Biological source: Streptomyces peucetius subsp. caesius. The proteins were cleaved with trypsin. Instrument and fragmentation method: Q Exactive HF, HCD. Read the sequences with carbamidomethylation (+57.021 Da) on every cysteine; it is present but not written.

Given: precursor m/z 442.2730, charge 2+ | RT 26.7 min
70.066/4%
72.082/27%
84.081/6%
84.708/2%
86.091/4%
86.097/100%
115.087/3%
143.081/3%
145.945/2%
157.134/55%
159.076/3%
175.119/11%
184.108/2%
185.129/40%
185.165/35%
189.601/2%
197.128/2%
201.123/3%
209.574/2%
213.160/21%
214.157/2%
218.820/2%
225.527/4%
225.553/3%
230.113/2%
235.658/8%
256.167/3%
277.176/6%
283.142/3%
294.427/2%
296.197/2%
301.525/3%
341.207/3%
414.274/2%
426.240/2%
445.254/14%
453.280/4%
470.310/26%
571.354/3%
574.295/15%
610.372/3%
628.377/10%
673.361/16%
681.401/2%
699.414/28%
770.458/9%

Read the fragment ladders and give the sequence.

The precursor at m/z 442.2730, charge 2+, has a neutral mass of 882.531 Da.

Starting from water plus a proton (19.018), the y series reads from the C-terminus:
y1 175.119: +156.101 = R
y 470.310: +295.191 = an unread stretch
y 571.354: +101.044 = T
y 628.377: +57.023 = G
y 699.414: +71.037 = A
y 770.458: +71.044 = A
End of the y ladder to MH+: 113.08 = L/I

b ions, from the N-terminus, starting at a proton (1.007):
b2 185.129: +184.122 = a gap, perhaps A + L/I
b3 256.167: +71.038 = A

Reading, N- to C-terminus: LAAGT[295.191 Da]R (unresolved stretches are given as masses). L is written for L/I.

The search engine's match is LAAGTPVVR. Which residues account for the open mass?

295.191 = PVV (calculated 295.190)
Total: 882.529 Da calculated, 882.531 Da from the precursor.

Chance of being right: 99%
Marked peaks: imm(P) = 70.07 | imm(V) = 72.08 | imm(L/I) = 86.10 | internal AA-CO = 115.09 | internal AA = 143.08 | a2 = 157.13 | internal GT = 159.08 | y1 = 175.12 | b2 = 185.13 | internal PV = 197.13 | internal AGT = 230.11 | y4^2 = 235.66 | b3 = 256.17 | y5-H2O^2 = 277.18 | internal PVV = 296.20 | y7-H2O^2 = 341.21 | y4-NH3 = 453.28 | y4 = 470.31 | y5 = 571.35 | y6-H2O = 610.37 | y6 = 628.38 | y7-H2O = 681.40 | y7 = 699.41 | y8 = 770.46